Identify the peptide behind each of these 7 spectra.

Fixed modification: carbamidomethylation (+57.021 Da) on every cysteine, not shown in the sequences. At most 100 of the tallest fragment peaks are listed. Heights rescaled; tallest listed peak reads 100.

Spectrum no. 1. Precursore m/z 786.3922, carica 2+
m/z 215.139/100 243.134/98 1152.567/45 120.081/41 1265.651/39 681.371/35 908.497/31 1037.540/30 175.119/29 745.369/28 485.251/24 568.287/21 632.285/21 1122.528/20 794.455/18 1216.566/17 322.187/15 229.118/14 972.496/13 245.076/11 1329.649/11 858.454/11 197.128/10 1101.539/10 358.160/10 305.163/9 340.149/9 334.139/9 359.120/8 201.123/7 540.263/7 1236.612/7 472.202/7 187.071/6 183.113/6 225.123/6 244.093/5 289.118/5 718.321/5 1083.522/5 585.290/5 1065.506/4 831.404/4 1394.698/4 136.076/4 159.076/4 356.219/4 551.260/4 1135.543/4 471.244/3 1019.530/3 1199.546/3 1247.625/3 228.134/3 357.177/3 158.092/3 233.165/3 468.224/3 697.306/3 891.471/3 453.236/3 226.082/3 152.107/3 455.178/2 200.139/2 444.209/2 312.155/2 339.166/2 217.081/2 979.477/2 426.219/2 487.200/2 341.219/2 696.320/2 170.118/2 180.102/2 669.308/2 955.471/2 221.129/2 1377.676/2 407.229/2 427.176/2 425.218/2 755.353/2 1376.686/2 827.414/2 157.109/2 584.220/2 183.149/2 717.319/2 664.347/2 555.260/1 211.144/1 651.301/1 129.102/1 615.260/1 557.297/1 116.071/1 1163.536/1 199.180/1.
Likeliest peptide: LELDENLLM(ox)YFR
Match confidence: 99%
Could also be: none found
Fragment annotation: 120.081 imm. F, 136.076 imm. Y, 157.109 y1-H2O, 158.092 y1-NH3, 175.119 y1, 200.139 internal-NL-CO, 201.123 internal-LD-CO, 215.139 a2, 217.081 internal-DE-CO, 225.123 b2-H2O, 226.082 internal-EN-H2O, 228.134 internal-NL, 229.118 internal-LD, 243.134 b2, 244.093 internal-EN, 245.076 internal-DE, 305.163 y2-NH3, 322.187 y2, 339.166 internal-ENL-H2O, 340.149 internal-ELD-H2O, 341.219 internal-NLL, 356.219 b3, 357.177 internal-ENL, 358.160 internal-ELD, 359.120 internal-DEN, 453.236 b4-H2O, 468.224 y3-NH3, 471.244 b4, 472.202 internal-LDEN, 485.251 y3, 487.200 internal-ELDE, 568.287 y4-CH4SO, 615.260 y4-NH3, 632.285 y4, 681.371 y5-CH4SO, 696.320 b6-H2O, 697.306 b6-NH3, 745.369 y5, 794.455 y6-CH4SO, 827.414 b7, 858.454 y6, 908.497 y7-CH4SO, 955.471 y7-NH3, 972.496 y7, 1037.540 y8-CH4SO, 1083.522 y8-H2O, 1101.539 y8, 1152.567 y9-CH4SO, 1199.546 y9-NH3, 1216.566 y9, 1265.651 y10-CH4SO, 1329.649 y10, 1394.698 y11-CH4SO

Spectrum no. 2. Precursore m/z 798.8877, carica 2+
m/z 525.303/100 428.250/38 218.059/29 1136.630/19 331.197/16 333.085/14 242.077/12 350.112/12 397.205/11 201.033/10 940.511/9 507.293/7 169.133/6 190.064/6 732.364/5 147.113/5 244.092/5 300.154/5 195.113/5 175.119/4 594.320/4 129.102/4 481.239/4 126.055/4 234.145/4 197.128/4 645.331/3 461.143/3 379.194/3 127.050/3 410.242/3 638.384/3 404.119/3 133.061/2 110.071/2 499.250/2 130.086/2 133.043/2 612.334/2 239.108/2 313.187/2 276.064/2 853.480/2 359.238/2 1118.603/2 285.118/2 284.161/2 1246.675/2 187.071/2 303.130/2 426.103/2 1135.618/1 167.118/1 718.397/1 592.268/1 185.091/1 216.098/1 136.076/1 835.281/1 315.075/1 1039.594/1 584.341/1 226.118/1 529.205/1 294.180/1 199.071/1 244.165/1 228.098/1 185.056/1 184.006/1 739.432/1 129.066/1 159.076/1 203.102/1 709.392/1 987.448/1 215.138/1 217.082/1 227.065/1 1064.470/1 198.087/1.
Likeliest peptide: GCDQPVSNTLPPPSK
Match confidence: 99%
Could also be: none found
Fragment annotation: 129.102 y1-H2O, 130.086 y1-NH3, 133.043 imm. C(cam), 147.113 y1, 167.118 internal-PP-CO, 169.133 internal-PV-CO, 185.091 internal-PS, 190.064 a2, 195.113 internal-PP, 197.128 internal-PV, 198.087 internal-NT-H2O, 215.138 internal-TL, 216.098 internal-NT, 218.059 b2, 226.118 internal-QP, 234.145 y2, 244.092 internal-DQ, 276.064 internal-CD, 284.161 internal-PVS, 285.118 internal-SNT-H2O, 303.130 internal-SNT, 313.187 y3-H2O, 315.075 b3-H2O, 331.197 y3, 333.085 b3, 379.194 internal-PPPS, 410.242 y4-H2O, 428.250 y4, 461.143 b4, 499.250 internal-PVSNT, 507.293 y5-H2O, 525.303 y5, 612.334 internal-PVSNTL, 638.384 y6, 739.432 y7, 853.480 y8, 940.511 y9, 1136.630 y11, 1246.675 y12-H2O

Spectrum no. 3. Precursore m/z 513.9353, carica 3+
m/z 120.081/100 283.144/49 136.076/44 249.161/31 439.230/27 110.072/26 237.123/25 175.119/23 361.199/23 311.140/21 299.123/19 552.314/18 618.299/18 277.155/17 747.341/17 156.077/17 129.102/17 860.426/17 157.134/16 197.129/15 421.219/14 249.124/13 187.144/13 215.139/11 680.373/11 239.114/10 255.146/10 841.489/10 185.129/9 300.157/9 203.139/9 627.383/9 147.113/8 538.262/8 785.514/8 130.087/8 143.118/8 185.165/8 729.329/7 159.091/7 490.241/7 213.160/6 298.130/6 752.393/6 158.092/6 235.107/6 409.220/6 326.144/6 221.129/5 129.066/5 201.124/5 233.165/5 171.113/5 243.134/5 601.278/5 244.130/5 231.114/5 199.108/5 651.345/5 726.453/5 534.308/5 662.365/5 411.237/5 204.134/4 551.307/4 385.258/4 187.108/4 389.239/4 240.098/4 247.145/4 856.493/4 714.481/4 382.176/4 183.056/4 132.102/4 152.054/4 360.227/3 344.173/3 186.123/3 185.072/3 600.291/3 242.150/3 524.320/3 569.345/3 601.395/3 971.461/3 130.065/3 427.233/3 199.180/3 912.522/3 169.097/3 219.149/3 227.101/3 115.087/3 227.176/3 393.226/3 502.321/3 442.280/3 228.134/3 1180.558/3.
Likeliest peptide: HTSLLQLEQEWR
Match confidence: 99%
Could also be: none found
Fragment annotation: 110.072 imm. H, 158.092 y1-NH3, 159.091 imm. W, 175.119 y1, 239.114 b2, 326.144 b3, 344.173 y2-NH3, 361.199 y2, 411.237 a4, 421.219 b4-H2O, 439.230 b4, 490.241 y3, 524.320 a5, 534.308 b5-H2O, 552.314 b5, 600.291 y4-H2O, 601.278 y4-NH3, 618.299 y4, 651.345 y10 2+, 662.365 b6-H2O, 680.373 b6, 729.329 y5-H2O, 747.341 y5, 860.426 y6, 971.461 y7-NH3

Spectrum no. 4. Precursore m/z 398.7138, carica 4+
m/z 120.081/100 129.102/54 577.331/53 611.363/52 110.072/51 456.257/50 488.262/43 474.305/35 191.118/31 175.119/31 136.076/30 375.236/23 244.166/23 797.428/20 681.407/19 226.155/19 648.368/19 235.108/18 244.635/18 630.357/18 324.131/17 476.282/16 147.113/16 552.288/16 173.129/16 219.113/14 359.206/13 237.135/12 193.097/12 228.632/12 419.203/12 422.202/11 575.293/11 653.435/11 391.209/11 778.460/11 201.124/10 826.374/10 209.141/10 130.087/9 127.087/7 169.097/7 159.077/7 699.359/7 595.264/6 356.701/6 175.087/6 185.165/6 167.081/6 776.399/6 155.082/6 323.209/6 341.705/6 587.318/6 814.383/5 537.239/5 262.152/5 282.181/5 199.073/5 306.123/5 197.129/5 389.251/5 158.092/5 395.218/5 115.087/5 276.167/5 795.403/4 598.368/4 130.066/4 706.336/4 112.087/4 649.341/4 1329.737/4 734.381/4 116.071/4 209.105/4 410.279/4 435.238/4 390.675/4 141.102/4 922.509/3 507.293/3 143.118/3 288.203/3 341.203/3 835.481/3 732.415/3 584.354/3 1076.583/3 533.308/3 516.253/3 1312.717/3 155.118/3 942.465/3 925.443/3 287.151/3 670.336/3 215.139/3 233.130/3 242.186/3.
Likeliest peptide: DFRPPGSGPPKPPSR
Match confidence: 99%
Could also be: none found
Fragment annotation: 112.087 imm. R-NH3, 120.081 imm. F, 158.092 y1-NH3, 175.119 y1, 228.632 y4 2+, 235.108 a2, 262.152 y2, 323.209 internal-PPK, 341.203 y6 2+, 359.206 y3, 391.209 a3, 419.203 b3, 456.257 y4, 488.262 a4, 507.293 internal-PKPPS, 516.253 b4, 584.354 y5, 587.318 y12 2+, 670.336 b6, 681.407 y6, 778.460 y7, 814.383 b8, 835.481 y8, 922.509 y9, 1076.583 y11, 1312.717 y13-NH3, 1329.737 y13

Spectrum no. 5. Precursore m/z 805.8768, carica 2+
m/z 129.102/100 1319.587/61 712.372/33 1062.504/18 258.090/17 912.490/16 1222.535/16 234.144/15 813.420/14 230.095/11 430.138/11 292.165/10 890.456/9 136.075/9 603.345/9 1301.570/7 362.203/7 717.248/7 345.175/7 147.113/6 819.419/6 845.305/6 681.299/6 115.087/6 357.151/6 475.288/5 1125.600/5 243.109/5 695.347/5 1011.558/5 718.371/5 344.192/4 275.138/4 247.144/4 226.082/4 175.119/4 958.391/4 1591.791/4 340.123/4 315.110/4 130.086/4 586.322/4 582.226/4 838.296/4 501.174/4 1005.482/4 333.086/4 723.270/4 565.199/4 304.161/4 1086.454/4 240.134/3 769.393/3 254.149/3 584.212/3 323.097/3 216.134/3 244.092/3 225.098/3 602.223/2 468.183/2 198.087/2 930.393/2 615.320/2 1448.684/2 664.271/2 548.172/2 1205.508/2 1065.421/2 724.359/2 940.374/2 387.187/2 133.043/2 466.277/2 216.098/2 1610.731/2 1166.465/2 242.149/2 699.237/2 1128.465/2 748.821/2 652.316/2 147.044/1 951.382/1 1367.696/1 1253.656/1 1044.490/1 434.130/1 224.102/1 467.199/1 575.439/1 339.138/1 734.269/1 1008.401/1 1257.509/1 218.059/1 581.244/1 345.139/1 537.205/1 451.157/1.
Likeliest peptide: YKPCGDATDQLQSK
Match confidence: 99%
Could also be: none found
Fragment annotation: 129.102 y1-H2O, 130.086 y1-NH3, 133.043 imm. C(cam), 136.075 imm. Y, 147.113 y1, 216.134 y2-H2O, 234.144 y2, 244.092 internal-GDA, 275.138 b2-NH3, 292.165 b2, 315.110 internal-PCG, 333.086 internal-CGD, 344.192 y3-H2O, 345.139 internal-TDQ, 345.175 y3-NH3, 362.203 y3, 430.138 internal-PCGD, 475.288 y4, 501.174 internal-PCGDA, 586.322 y5-NH3, 602.223 internal-PCGDAT, 603.345 y5, 718.371 y6, 819.419 y7, 890.456 y8, 1005.482 y9, 1008.401 b9, 1044.490 y10-H2O, 1062.504 y10, 1205.508 y11-NH3, 1222.535 y11, 1301.570 y12-H2O, 1319.587 y12

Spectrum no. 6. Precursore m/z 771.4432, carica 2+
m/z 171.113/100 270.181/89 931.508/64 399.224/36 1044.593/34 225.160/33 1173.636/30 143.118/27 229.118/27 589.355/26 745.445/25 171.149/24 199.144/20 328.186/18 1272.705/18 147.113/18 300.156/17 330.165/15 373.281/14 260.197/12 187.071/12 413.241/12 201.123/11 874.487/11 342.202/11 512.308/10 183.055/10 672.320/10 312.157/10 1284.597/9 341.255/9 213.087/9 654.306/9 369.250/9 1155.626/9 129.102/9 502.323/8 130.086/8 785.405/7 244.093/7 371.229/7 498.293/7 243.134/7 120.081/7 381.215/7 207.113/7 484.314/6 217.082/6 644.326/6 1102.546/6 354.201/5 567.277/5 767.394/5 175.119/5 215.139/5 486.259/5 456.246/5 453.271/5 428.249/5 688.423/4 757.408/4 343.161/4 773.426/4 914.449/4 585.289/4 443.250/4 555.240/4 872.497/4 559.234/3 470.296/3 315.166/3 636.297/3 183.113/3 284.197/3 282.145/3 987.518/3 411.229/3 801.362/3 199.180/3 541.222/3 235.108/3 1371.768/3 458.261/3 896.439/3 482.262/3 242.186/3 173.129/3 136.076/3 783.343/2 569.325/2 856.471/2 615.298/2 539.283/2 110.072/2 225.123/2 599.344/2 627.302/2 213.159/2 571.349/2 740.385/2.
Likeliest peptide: VAVVELGEGVSELIK
Match confidence: 99%
Could also be: none found
Fragment annotation: 129.102 y1-H2O, 130.086 y1-NH3, 143.118 a2, 147.113 y1, 171.113 b2, 171.149 internal-VV-CO, 187.071 internal-GE, 199.144 internal-VV, 201.123 internal-VE-CO, 215.139 internal-EL-CO, 217.082 internal-SE, 225.123 internal-EL-H2O, 229.118 internal-VE, 242.186 a3, 243.134 internal-EL, 244.093 internal-GEG, 260.197 y2, 270.181 b3, 282.145 internal-ELG-H2O, 300.156 internal-ELG, 312.157 internal-SEL-H2O, 328.186 internal-VVE, 330.165 internal-SEL, 341.255 a4, 342.202 internal-VEL, 343.161 internal-GEGV, 369.250 b4, 373.281 y3, 399.224 internal-AVVE, 443.250 internal-SELI, 470.296 a5, 484.314 y4-H2O, 498.293 b5, 502.323 y4, 571.349 y5-H2O, 589.355 y5, 688.423 y6, 745.445 y7, 856.471 y8-H2O, 874.487 y8, 931.508 y9, 1044.593 y10, 1155.626 y11-H2O, 1173.636 y11, 1272.705 y12, 1371.768 y13

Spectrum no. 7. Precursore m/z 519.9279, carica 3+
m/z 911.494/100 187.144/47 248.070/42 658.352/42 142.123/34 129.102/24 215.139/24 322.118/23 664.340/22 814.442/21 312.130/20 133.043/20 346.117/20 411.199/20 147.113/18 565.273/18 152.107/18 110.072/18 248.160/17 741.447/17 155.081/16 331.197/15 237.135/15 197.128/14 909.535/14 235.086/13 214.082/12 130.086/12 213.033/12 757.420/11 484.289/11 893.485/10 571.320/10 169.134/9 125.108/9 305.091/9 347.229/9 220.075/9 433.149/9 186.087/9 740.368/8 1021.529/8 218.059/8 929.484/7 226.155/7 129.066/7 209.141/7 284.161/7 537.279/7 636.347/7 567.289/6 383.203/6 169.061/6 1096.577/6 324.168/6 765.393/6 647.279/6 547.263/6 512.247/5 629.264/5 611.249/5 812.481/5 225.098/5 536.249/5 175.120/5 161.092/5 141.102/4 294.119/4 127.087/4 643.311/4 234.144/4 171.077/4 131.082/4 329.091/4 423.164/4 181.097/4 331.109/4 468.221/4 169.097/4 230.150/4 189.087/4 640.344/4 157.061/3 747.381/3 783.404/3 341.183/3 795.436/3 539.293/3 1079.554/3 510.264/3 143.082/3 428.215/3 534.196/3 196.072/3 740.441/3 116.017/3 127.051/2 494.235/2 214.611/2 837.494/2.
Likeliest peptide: LTSCGQPGVSSHVTK
Match confidence: 99%
Could also be: none found
Fragment annotation: 110.072 imm. H, 129.102 y1-H2O, 130.086 y1-NH3, 133.043 imm. C(cam), 147.113 y1, 187.144 a2, 197.128 b2-H2O, 215.139 b2, 230.150 y2-H2O, 248.160 y2, 284.161 b3-H2O, 294.119 internal-SSH-H2O, 305.091 internal-SCG, 312.130 internal-SSH, 324.168 internal-SHV, 341.183 internal-PGVS, 346.117 internal-CGQ, 347.229 y3, 411.199 internal-VSSH, 428.215 internal-PGVSS, 433.149 internal-SCGQ, 484.289 y4, 565.273 internal-PGVSSH, 571.320 y5, 640.344 y6-H2O, 647.279 b6, 658.352 y6, 757.420 y7, 814.442 y8, 893.485 y9-H2O, 911.494 y9, 1079.554 y11-NH3, 1096.577 y11

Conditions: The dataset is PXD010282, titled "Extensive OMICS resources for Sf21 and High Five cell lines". The study's record names Spodoptera frugiperda and Trichoplusia ni. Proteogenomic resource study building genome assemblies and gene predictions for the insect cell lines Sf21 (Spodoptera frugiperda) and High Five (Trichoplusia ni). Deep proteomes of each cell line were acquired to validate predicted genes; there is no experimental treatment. enzyme=trypsin. Processing: isotope clusters collapsed and converted to charge 1; other peaks left as measured.